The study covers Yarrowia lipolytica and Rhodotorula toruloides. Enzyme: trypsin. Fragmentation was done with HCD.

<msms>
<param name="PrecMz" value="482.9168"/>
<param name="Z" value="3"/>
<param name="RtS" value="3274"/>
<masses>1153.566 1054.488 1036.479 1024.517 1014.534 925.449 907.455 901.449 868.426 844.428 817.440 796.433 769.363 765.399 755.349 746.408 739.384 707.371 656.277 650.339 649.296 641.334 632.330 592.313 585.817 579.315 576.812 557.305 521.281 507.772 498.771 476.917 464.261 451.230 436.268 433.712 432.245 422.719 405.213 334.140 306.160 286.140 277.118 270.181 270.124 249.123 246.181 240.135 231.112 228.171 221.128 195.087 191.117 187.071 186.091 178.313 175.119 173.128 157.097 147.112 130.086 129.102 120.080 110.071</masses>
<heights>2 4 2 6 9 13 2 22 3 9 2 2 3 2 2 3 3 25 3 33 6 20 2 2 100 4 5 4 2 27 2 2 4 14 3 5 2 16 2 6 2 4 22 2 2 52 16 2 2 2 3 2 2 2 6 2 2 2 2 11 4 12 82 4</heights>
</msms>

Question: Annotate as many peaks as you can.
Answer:
Imm-H 110.071
Imm-F 120.080
y1-H2O 129.102
y1-NH3 130.086
y1 147.112
int GV 157.097
int EG 187.071
int GH 195.087
y2-H2O 228.171
y2 246.181
a2 249.123
int GVL 270.181
b2 277.118
int EGV 286.140
b3 334.140
y8++ 422.719
y4 432.245
y9++ 451.230
precursor-H2O+++ 476.917
y10-H2O++ 498.771
y10++ 507.772
y11++ 557.305
y12-H2O++ 576.812
y5 579.315
y12++ 585.817
y13-H2O++ 641.334
y7 707.371
y8 844.428
b9 868.426
y9 901.449
y10 1014.534

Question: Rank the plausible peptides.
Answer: FEGVLGHGAFGEVK (99%)